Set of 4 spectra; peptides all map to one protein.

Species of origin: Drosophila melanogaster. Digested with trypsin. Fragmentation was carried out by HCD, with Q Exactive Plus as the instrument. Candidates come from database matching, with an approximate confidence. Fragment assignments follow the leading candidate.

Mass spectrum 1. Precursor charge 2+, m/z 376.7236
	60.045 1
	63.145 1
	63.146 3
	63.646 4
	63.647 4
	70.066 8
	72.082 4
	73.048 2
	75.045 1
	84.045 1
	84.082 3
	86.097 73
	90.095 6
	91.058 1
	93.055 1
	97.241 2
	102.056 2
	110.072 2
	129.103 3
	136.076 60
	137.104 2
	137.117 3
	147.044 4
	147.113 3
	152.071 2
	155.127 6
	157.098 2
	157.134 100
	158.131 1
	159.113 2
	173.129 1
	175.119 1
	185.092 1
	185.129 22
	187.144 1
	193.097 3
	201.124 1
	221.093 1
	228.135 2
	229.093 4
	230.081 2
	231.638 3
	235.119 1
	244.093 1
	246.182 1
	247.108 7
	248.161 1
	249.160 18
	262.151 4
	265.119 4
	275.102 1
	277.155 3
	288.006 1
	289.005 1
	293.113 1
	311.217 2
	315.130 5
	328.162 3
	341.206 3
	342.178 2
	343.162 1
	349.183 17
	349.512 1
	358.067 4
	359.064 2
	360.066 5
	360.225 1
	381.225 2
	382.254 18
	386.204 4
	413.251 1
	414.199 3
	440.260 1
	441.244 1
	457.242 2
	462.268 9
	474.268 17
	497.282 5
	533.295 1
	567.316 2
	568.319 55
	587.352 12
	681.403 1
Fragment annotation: 155.127 (y1), 311.217 (y3), 382.254 (y4), 497.282 (y5), 568.319 (y6), 681.403 (y7), 341.206 (y7(2+)), 185.129 (b2), 137.117 (y1-H2O), 157.134 (a2), 129.103 (int GV-CO), 157.098 (int GV), 228.135 (int AGV), 244.093 (int DAG), 315.130 (int ADAG), 343.162 (int DAGV), 72.082 (immonium V), 86.097 (immonium L/I)
Assignment: AIADAGVK(+8) (confidence 99%)

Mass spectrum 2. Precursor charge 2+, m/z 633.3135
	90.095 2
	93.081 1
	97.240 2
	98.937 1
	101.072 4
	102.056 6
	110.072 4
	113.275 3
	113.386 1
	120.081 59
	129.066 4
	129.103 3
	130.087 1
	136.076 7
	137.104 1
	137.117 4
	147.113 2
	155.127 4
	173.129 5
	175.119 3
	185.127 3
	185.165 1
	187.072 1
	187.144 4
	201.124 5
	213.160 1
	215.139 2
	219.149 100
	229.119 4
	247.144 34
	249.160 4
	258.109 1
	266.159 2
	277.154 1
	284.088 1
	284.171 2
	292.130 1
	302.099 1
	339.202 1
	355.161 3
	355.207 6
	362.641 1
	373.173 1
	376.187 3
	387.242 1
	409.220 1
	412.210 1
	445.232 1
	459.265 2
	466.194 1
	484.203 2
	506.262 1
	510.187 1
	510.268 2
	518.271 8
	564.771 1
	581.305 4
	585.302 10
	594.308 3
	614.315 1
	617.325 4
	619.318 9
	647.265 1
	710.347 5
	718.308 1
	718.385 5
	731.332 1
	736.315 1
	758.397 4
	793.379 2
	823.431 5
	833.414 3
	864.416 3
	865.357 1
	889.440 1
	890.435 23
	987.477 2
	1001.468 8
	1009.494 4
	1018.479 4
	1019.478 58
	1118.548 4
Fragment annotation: 155.127 (y1), 284.171 (y2), 355.207 (y3), 518.271 (y4), 619.318 (y5), 718.385 (y6), 833.414 (y7), 890.435 (y8), 1019.478 (y9), 1118.548 (y10), 247.144 (b2), 376.187 (b3), 137.117 (y1-H2O), 266.159 (y2-H2O), 1001.468 (y9-H2O), 219.149 (a2), 173.129 (int VT-CO), 187.072 (int EG), 201.124 (int VT), 229.119 (int VE), 284.088 (int EGD-H2O), 302.099 (int EGD), 373.173 (int GDVT), 102.056 (immonium E), 120.081 (immonium F), 136.076 (immonium Y)
Assignment: FVEGDVTYAEK(+8) (confidence 99%)

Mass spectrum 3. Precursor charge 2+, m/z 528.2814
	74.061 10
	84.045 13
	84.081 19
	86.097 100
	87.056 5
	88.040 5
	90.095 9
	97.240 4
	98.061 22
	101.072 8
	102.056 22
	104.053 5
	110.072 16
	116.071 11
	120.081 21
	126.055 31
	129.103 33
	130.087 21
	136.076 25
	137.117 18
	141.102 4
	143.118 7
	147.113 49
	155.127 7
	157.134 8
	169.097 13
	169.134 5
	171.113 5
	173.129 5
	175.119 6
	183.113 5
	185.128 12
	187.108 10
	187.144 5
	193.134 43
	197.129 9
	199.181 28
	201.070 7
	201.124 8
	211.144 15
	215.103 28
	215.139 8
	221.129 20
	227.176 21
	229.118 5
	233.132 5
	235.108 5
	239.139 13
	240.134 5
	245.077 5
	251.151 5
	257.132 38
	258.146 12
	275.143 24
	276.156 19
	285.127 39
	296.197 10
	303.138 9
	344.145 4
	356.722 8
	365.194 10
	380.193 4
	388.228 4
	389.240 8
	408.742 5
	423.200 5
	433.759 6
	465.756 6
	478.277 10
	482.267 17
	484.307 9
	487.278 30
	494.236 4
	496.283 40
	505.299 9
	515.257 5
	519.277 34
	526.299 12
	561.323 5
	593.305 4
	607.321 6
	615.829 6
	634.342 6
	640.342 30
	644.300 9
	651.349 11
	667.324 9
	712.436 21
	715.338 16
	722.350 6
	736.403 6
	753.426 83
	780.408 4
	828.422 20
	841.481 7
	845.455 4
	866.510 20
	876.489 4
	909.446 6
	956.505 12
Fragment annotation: 147.113 (y1), 276.156 (y2), 389.240 (y3), 526.299 (y4), 640.342 (y5), 753.426 (y6), 866.510 (y7), 433.759 (y7(2+)), 303.138 (b2), 667.324 (b5), 780.408 (b6), 909.446 (b7), 129.103 (y1-H2O), 130.087 (y1-NH3), 258.146 (y2-H2O), 736.403 (y6-NH3), 239.139 (b2-CH4SO), 285.127 (b2-H2O), 845.455 (b7-CH4SO), 275.143 (a2), 388.228 (a3), 496.283 (p-CH4SO(2+)), 519.277 (p-H2O(2+)), 365.194 (int INH), 380.193 (int HIE), 478.277 (int IINH), 494.236 (int NHIE), 84.045 (immonium E-H2O), 84.081 (immonium K-NH3), 86.097 (immonium L/I), 87.056 (immonium N), 102.056 (immonium E), 104.053 (immonium M), 110.072 (immonium H)
Assignment: (ac)-M(ox)IINHIEK (confidence 90%)

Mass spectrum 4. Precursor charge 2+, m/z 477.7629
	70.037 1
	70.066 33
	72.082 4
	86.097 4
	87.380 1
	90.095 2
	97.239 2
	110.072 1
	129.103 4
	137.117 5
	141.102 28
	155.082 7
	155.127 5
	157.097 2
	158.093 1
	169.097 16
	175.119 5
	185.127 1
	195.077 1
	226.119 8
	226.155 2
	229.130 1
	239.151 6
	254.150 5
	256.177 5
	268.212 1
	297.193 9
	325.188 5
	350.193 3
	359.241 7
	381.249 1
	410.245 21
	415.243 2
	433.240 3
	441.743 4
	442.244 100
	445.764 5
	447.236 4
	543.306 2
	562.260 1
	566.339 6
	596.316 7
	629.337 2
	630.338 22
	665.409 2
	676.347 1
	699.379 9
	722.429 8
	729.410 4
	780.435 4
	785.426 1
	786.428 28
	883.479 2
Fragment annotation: 155.127 (y1), 268.212 (y2), 415.243 (y3), 543.306 (y4), 630.338 (y5), 729.410 (y6), 786.428 (y7), 883.479 (y8), 442.244 (y8(2+)), 169.097 (b2), 226.119 (b3), 325.188 (b4), 137.117 (y1-H2O), 566.339 (y5-CH4SO), 665.409 (y6-CH4SO), 722.429 (y7-CH4SO), 410.245 (y8-CH4SO(2+)), 433.240 (y8-H2O(2+)), 141.102 (a2), 297.193 (a4), 445.764 (p-CH4SO(2+)), 129.103 (int GV-CO), 155.082 (int PG), 157.097 (int GV), 254.150 (int PGV), 70.066 (immonium P), 72.082 (immonium V), 86.097 (immonium L/I)
Assignment: APGVSQM(ox)LK(+8) (confidence 99%)

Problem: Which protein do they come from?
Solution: T-complex protein 1 subunit theta (CCT8, Q7K3J0).

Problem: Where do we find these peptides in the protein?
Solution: APGVSQMLK (8-16), MIINHIEK (55-62), FVEGDVTYAEK (226-236), AIADAGVK (282-289).

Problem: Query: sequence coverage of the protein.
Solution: 36 out of 546 residues (7%).